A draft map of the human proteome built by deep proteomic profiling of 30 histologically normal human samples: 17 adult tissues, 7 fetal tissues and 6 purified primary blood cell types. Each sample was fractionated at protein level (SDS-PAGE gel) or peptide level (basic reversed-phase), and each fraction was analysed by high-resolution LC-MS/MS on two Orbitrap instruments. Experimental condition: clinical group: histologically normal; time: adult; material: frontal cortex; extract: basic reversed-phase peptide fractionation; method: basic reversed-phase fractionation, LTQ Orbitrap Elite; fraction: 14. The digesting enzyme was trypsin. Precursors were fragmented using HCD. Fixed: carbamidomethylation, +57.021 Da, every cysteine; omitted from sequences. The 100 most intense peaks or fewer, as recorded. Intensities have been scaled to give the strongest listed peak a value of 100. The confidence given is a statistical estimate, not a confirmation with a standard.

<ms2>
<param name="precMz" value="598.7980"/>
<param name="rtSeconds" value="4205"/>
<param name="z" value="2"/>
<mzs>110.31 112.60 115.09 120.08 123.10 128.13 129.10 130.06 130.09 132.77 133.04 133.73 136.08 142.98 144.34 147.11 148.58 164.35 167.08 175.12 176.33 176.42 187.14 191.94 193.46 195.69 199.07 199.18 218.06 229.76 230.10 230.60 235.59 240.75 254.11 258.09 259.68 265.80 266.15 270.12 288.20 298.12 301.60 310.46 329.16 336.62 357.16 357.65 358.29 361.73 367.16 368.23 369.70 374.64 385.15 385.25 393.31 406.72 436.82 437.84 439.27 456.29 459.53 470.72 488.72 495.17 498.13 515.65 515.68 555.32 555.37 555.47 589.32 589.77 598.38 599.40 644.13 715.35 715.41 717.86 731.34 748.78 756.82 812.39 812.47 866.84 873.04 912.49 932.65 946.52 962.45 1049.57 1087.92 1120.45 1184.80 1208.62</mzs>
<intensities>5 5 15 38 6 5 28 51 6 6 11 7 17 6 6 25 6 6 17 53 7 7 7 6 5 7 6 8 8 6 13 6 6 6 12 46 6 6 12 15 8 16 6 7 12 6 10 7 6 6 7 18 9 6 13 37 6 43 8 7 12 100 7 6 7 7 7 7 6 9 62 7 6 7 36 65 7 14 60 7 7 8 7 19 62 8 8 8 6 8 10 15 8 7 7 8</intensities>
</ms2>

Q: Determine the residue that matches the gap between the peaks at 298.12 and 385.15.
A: Observed difference: 87.03. Matching residue: serine (S). Residue mass: 87.03.

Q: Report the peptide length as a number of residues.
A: 10 residues long.

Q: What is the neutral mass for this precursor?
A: Multiplying (m/z − 1.00728) by 2 gives a neutral mass of 1195.581 Da.

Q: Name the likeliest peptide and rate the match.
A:
1) [-17.0265]-QWSPCVAPLR	confident, 99%

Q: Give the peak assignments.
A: 175.12: y1 +R | 288.20: y2 +L | 385.25: y3 +P | 456.29: y4 +A | 555.37: y5 +V | 406.72: y7 2+ +PC | 298.12: b2 +[-17.0265]-QW | 385.15: b3 +S | 368.23: y3-NH3 | 439.27: y4-NH3 | 270.12: a2 | 357.16: a3 | 133.04: immonium C(cam)

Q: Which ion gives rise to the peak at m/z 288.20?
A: Peak m/z 288.20 -> y2: the last 2 residues (LR), charge 1+.